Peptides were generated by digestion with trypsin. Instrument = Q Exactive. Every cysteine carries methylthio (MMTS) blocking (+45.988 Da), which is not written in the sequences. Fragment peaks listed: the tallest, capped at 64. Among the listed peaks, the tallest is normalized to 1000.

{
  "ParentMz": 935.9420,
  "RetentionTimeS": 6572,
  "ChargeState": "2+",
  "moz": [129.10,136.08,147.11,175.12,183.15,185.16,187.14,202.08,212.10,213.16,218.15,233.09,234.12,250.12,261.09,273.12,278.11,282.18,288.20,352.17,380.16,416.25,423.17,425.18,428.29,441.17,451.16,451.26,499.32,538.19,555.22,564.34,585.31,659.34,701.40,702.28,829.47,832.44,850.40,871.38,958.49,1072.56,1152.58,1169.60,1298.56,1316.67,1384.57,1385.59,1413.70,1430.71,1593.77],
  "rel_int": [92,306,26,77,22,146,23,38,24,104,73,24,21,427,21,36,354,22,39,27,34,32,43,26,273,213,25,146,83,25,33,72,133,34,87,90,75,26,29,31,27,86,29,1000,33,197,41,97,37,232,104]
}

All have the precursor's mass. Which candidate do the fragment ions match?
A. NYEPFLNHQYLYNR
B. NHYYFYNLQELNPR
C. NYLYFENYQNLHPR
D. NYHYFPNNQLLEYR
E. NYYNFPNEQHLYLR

E, namely NYYNFPNEQHLYLR.

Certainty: highly likely, 90%
Ion assignments: 1169.60 -> y9+ | 250.12 -> a2+ | 278.11 -> b2+ | 136.08 -> imm(Y) | 1430.71 -> y11+ | 441.17 -> b3+ | 1316.67 -> y10+ | 451.26 -> y3+ | 585.31 -> y9++ | 1593.77 -> y12+ | 701.40 -> y5+ | 1072.56 -> y8+ | 175.12 -> y1+ | 829.47 -> y6+ | 564.34 -> y4+ | 423.17 -> b3-H2O+ | 288.20 -> y2+ | 1413.70 -> y11-NH3+ | 555.22 -> b4+ | 1152.58 -> y9-NH3+ | 425.18 -> YNF internal | 538.19 -> b4-NH3+ | 261.09 -> b2-NH3+